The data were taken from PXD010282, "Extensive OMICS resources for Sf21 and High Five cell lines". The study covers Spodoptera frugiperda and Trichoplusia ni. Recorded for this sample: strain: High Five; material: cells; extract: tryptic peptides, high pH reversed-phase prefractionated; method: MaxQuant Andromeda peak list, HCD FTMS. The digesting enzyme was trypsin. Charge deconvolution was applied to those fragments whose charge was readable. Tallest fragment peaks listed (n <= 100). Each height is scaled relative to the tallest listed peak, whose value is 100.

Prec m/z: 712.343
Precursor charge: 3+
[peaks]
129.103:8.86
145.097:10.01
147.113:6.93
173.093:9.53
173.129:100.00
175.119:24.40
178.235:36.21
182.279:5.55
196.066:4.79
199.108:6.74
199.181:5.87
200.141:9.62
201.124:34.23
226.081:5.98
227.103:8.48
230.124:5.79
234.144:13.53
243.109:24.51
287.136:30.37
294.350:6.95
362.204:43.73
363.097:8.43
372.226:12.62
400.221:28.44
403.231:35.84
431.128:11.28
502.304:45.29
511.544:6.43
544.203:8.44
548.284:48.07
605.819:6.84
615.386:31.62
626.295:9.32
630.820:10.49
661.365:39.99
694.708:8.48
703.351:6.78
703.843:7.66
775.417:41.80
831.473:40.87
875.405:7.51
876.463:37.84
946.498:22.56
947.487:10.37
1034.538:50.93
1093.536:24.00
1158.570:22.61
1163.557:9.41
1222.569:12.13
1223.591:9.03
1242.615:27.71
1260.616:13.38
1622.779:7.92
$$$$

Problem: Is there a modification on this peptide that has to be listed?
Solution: Yes (carbamidomethylation on C6 and carbamidomethylation on C14).

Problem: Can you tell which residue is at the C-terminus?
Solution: It is arginine (R).

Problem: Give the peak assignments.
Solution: 1034.538 [y9] | 502.304 [y4] | 775.417 [y6] | 876.463 [y7] | 403.231 [y3] | 615.386 [y5] | 287.136 [b3] | 400.221 [b4] | 1242.615 [y11-H2O] | 175.119 [y1] | 1260.616 [y11] | 372.226 [a4] | 630.820 [y11++] | 145.097 [a2] | 173.093 [b2] | 363.097 [int C(cam)DS] | 875.405 [b8]

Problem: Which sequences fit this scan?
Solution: TANIIC(cam)DSPEGTTC(cam)LVIDR
Est. probability: 99%
Alternative assignments: none